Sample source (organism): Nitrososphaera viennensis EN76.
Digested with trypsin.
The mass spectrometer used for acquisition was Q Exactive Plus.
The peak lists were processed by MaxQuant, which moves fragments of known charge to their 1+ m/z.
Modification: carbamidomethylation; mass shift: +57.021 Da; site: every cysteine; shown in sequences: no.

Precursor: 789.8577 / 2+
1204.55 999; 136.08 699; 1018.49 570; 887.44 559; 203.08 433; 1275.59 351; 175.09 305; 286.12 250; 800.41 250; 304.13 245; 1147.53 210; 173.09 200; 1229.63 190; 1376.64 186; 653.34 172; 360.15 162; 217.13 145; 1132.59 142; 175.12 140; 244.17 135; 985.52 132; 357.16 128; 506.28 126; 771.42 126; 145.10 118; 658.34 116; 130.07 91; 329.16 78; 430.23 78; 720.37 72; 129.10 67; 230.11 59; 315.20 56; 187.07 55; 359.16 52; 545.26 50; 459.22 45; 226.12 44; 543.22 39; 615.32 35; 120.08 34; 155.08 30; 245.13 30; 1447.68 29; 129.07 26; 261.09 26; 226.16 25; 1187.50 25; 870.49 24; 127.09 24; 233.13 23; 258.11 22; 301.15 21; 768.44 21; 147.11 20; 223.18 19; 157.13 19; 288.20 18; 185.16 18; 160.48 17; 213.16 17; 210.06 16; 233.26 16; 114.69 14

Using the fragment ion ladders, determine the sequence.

The precursor sits at m/z 789.8577 with charge 2+, so the neutral mass is 1577.701 Da.

From the C-terminus, the y series, with water plus one proton (19.018) as its origin:
y1 175.12: +156.10 = R
y2 288.20: +113.08 = L/I
y4 506.28: +218.08 = a gap consistent with A + M(+15.99), or M + S
y5 653.34: +147.06 = F
y6 800.41: +147.07 = F
y7 887.44: +87.03 = S
y8 1018.49: +131.05 = M
y9 1147.53: +129.04 = E
y10 1204.55: +57.02 = G
y11 1275.59: +71.04 = A
y12 1376.64: +101.05 = T
y13 1447.68: +71.04 = A
End of the y ladder to MH+: 131.03 = M

The b series goes from the N-terminus, and its starting value is a proton (1.007):
b2 203.08: +202.07 = a gap consistent with A + M, or D + S
b3 304.13: +101.05 = T

What the steps support is MATAGEMSFF(218.08 Da)LR; they leave the rest open. I and L are not distinguished.

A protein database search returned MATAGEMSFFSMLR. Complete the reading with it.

Gap 218.08 -> SM (218.073)
Calculated mass 1577.704 Da; observed 1577.701 Da.

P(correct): 99%
Fragment assignments:
120.08 → Imm-F
129.07 → int AG
145.10 → int AT-CO
155.08 → int AT-H2O
173.09 → int AT
175.09 → a2
175.12 → y1
187.07 → int GE
203.08 → b2
230.11 → int TAG
258.11 → int AGE
261.09 → int EM
286.12 → b3-H2O
288.20 → y2
301.15 → int ATAG
304.13 → b3
357.16 → b4-H2O
359.16 → int TAGE
506.28 → y4
543.22 → b6-H2O
653.34 → y5
800.41 → y6
887.44 → y7
1018.49 → y8
1147.53 → y9
1204.55 → y10
1275.59 → y11
1376.64 → y12
1447.68 → y13